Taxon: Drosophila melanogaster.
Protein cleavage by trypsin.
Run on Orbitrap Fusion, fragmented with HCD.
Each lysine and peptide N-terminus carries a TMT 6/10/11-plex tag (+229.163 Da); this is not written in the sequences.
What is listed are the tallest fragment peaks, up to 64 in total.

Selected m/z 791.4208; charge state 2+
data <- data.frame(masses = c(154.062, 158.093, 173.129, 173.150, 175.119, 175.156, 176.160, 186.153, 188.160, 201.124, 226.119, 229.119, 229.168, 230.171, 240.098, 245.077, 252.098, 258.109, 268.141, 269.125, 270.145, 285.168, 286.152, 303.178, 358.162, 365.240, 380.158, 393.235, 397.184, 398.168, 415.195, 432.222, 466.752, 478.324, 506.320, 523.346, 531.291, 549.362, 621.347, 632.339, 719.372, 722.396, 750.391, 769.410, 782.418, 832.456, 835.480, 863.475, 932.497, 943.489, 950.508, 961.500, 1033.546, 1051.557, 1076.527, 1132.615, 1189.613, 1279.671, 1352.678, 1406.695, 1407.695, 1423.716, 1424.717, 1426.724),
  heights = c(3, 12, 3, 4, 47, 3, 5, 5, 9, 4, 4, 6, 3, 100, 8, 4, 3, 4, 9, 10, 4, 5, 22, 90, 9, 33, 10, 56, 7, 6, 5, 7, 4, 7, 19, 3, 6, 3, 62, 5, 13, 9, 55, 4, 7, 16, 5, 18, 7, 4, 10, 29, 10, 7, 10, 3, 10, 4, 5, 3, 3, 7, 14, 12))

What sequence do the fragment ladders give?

The precursor appears at m/z 791.4208 with charge 2+; its neutral mass is 1580.827 Da.

y series, C-terminal end first, starting from the mass of water plus a proton (19.018):
y1 175.119: +156.101 = R
y2 303.178: +128.059 = Q
y3 432.222: +129.044 = E
y4 531.291: +99.069 = V
y5 632.339: +101.048 = T
y6 719.372: +87.033 = S
y7 832.456: +113.084 = L/I
y8 961.500: +129.044 = E
y9 1076.527: +115.027 = D
y10 1189.613: +113.086 = L/I
Subtract the last y ion from the whole peptide (MH+): 392.22 = Y with the terminal +229.16

Series: b; read from: N-terminus; start: a proton (1.007):
b1 393.235: +392.228 = Y with the terminal +229.16
b2 506.320: +113.085 = L/I
b3 621.347: +115.027 = D
b4 750.391: +129.044 = E
b5 863.475: +113.084 = L/I
b6 950.508: +87.033 = S
b7 1051.557: +101.049 = T
b9 1279.671: +228.114 = maybe D + L/I, or E + V; order not shown
Gap between the last b ion and the whole peptide (MH+, less water): 284.15 = maybe Q + R; order not shown

Match = YLDEISTVEQR, mass (calc.) = 1580.825 Da. The masses do not tell L from I, so that choice is not read from the ladders.

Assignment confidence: near certain, 99%
Labelled peaks: y1-NH3 = 158.093 | int(IS-CO) = 173.129 | y1 = 175.119 | int(IS) = 201.124 | int(LD) = 229.119 | tag ion = 230.171 | int(EQ-H2O) = 240.098 | int(DE) = 245.077 | int(EQ) = 258.109 | y2-H2O = 285.168 | y2-NH3 = 286.152 | y2 = 303.178 | int(LDE) = 358.162 | a1 = 365.240 | b1 = 393.235 | y3-NH3 = 415.195 | y3 = 432.222 | a2 = 478.324 | b2 = 506.320 | y4 = 531.291 | b3 = 621.347 | y5 = 632.339 | y6 = 719.372 | a4 = 722.396 | b4 = 750.391 | precursor-H2O++ = 782.418 | y7 = 832.456 | a5 = 835.480 | b5 = 863.475 | b6-H2O = 932.497 | y8-H2O = 943.489 | b6 = 950.508 | y8 = 961.500 | b7-H2O = 1033.546 | b7 = 1051.557 | y9 = 1076.527 | b8-H2O = 1132.615 | y10 = 1189.613 | b9 = 1279.671